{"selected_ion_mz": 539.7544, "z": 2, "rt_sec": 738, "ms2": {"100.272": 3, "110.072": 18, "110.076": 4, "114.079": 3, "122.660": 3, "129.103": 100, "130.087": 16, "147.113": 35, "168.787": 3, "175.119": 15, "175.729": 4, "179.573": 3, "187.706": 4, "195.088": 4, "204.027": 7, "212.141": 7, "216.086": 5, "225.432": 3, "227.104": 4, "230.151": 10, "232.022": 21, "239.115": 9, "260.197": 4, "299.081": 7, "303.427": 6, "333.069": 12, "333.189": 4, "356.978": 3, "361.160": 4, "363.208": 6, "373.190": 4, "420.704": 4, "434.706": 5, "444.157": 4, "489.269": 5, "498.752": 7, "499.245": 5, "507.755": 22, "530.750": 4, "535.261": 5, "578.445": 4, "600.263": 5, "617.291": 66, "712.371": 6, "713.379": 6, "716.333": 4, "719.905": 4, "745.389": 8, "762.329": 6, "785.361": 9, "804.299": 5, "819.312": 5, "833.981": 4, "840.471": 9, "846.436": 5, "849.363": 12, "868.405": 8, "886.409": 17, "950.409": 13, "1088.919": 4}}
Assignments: 147.113: y1 +K, 260.197: y2 +I, 363.208: y3 +C, 762.329: y6 +HM(+15.99)D, 849.363: y7 +S, 950.409: y8 +T, 230.151: b2 +KT, 819.312: b7, 129.103: y1-H2O, 130.087: y1-NH3, 785.361: y7-CH4SO, 886.409: y8-CH4SO, 212.141: b2-H2O, 868.405: b8-CH4SO, 507.755: precursor-CH4SO²⁺, 530.750: precursor-H2O²⁺, 110.072: imm. H
What it could be:
  KTSHM(+15.99)DCIK: 0.90
  KTSH(+15.99)MDCIK: 0.05
Positional isomers that this scan does not fully resolve.
Mods: oxidation on M5
Formula: C43H75N13O15S2
Precursor error: -0.4 ppm
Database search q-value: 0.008
Source protein: Serotransferrin (TF, Q29443)
Species: Bos taurus
Neutral mass: 1077.494 Da

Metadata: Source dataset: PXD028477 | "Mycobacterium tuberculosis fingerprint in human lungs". Organisms in this study: Homo sapiens and Mycobacterium tuberculosis H37Rv. Conditions of this sample: material: exhaled breath condensate; extract: total protein, trypsin digest. Digest: trypsin. The instrument in this experiment was Q Exactive HF-X.